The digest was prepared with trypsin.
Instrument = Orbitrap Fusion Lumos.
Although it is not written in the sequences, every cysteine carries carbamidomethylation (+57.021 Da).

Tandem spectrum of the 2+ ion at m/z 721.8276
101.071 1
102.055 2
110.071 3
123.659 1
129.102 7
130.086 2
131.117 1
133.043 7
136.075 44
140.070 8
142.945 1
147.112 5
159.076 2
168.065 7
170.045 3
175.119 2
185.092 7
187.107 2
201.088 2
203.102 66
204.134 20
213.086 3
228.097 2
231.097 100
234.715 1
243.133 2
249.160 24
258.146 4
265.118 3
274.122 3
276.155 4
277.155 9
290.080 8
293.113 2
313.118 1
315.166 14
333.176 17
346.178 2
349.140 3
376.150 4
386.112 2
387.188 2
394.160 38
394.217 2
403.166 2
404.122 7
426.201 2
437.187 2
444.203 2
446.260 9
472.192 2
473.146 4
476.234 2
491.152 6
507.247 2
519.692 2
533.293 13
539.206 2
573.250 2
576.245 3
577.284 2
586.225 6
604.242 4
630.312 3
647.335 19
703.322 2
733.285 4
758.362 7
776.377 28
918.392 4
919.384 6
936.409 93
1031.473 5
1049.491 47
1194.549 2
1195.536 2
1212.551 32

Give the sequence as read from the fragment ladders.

The precursor sits at m/z 721.8276 with charge 2+, so the neutral mass is 1441.641 Da.

y ladder from the C-terminus, baseline water + proton = 19.018:
y1 147.112: +128.094 = K
y2 204.134: +57.022 = G
y3 333.176: +129.042 = E
y4 446.260: +113.084 = L/I
y5 533.293: +87.033 = S
y6 647.335: +114.042 = N
y7 776.377: +129.042 = E
y8 936.409: +160.032 = C(+57.02)
y9 1049.491: +113.082 = L/I
y10 1212.551: +163.060 = Y
MH+ - last y ion: 230.10 = maybe E + T, or M + V; order not shown

b ladder, starting at 1.007 for a proton, read from the N-terminus:
b2 231.097: +230.090 = maybe E + T, or M + V; order not shown
b3 394.160: +163.063 = Y
b4 507.247: +113.087 = L/I

Together the steps give <230.090>YLCENSLEGK, with each open stretch written as its mass. Any L could be I.

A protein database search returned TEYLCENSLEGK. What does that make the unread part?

230.090 = TE (calculated 230.090)
Calculated mass 1441.640 Da; observed 1441.641 Da.

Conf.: very high, 99%
Matched peaks: y1 +K (147.112); y2 +G (204.134); y3 +E (333.176); y4 +L (446.260); y5 +S (533.293); y6 +N (647.335); y7 +E (776.377); y8 +C (936.409); y9 +L (1049.491); y10 +Y (1212.551); b2 +TE (231.097); b3 +Y (394.160); b4 +L (507.247); y1-H2O (129.102); y1-NH3 (130.086); y2-NH3 (187.107); y3-H2O (315.166); y6-NH3 (630.312); y7-H2O (758.362); y8-H2O (918.392); y8-NH3 (919.384); y9-H2O (1031.473); y10-H2O (1194.549); y10-NH3 (1195.536); b2-H2O (213.086); b3-H2O (376.150); a2 (203.102); int(LE) (243.133); int(YL-CO) (249.160); int(EY-CO) (265.118); int(LC) (274.122); int(YL) (277.155); int(CE) (290.080); int(EY) (293.113); int(CEN-H2O) (386.112); int(SLEG) (387.188); int(LCE) (403.166); int(CEN) (404.122); int(YLC) (437.187); int(CENS) (491.152); imm. E (102.055); imm. C(cam) (133.043); imm. Y (136.075)